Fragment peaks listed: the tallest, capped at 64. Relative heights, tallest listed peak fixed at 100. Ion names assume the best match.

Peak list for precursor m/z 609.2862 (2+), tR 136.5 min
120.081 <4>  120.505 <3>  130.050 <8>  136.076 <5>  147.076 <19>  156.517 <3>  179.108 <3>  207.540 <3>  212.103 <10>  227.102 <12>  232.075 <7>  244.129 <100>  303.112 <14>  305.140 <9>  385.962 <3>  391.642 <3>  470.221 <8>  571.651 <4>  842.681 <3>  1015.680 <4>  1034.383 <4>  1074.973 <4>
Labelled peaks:
| m/z | ion |
|---|---|
| 147.076 | y1 |
| 244.129 | y2 |
| 470.221 | y4 |
| 232.075 | b2 |
| 303.112 | b3 |
| 130.050 | y1-NH3 |
| 227.102 | y2-NH3 |
| 120.081 | F immonium |
Candidates, best first:
- AC(+57.02)ALAGGFPEPQ (prob. 0.90)
Theoretical neutral mass: 1216.5547 Da
Precursor mass error: +2.6 ppm
Matched intensity: 74%
Bonds covered: 5 of 11
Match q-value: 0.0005
Source protein: NAD-dependent epimerase/dehydratase domain-containing protein (LOC112275182, A9SEW4)
Position in protein: 325-336

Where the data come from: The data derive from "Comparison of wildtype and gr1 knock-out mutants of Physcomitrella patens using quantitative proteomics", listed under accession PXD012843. The origin of the sample is Physcomitrium patens. Recorded for this sample: material: protonema; treatment: high light; time: 1 h; mixed genotypes: wild type background (plastid roGFP2 sensor line) and gr1 knockout. Protease: trypsin. Spectra were recorded on Q Exactive using HCD fragmentation.